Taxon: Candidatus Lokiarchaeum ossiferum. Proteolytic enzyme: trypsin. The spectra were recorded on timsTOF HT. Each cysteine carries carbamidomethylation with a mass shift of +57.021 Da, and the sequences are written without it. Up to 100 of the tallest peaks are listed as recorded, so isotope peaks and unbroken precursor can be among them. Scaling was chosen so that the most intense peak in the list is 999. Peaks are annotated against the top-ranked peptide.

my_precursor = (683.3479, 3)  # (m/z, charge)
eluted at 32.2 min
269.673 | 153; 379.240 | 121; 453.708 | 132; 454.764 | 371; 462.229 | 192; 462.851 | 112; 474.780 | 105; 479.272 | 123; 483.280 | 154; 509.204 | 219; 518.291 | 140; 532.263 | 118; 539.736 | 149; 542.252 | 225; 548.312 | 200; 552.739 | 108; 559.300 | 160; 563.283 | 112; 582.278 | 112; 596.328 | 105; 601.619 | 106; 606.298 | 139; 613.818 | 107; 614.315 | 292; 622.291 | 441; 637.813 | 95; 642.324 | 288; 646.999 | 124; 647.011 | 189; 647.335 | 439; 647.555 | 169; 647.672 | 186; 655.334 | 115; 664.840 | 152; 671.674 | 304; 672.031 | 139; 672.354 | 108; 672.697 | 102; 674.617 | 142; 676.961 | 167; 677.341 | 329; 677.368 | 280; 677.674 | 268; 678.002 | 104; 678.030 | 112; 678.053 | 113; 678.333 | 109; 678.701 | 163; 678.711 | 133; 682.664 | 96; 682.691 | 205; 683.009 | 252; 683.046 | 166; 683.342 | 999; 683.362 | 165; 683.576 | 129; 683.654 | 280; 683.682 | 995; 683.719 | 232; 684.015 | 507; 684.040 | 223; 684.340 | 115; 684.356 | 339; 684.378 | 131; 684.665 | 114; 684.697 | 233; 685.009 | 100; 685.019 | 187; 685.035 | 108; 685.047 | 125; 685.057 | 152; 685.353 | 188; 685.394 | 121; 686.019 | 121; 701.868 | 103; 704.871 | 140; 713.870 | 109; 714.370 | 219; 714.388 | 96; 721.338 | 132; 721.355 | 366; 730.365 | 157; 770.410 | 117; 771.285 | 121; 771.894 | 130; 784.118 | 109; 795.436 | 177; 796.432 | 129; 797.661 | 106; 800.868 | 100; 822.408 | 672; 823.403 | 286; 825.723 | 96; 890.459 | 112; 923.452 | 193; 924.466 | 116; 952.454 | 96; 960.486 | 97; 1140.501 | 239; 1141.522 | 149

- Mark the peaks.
  509.204 -> y4, 622.291 -> y5 +I, 721.355 -> y6 +V, 822.408 -> y7 +T, 923.452 -> y8 +T, 462.229 -> y8(2+), 542.252 -> y9(2+) +C, 1140.501 -> y10 +G, 379.240 -> b3 +KLH, 795.436 -> b7, 454.764 -> b8(2+) +L, 483.280 -> b9(2+) +G, 563.283 -> b10(2+) +C, 613.818 -> b11(2+) +T, 713.870 -> b13(2+) +TV, 770.410 -> b14(2+) +I, 453.708 -> y8-NH3(2+), 548.312 -> b5-NH3, 677.368 -> b6-NH3, 655.334 -> b12-H2O(2+), 704.871 -> b13-H2O(2+), 677.341 -> prec-H2O(3+), 683.342 -> prec(3+), 677.674 -> prec-H2O(3+) M+1, 796.432 -> b7 M+1

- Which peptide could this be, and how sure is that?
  {"KLHSVETLGCTTVICSDK": "99%"}

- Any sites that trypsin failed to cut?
  missed=1; after K1.

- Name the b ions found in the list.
  b3, b7, b8, b9, b10, b11, b13 and b14.

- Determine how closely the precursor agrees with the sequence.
  The m/z calculates to 683.3432, so the error is +6.9 ppm.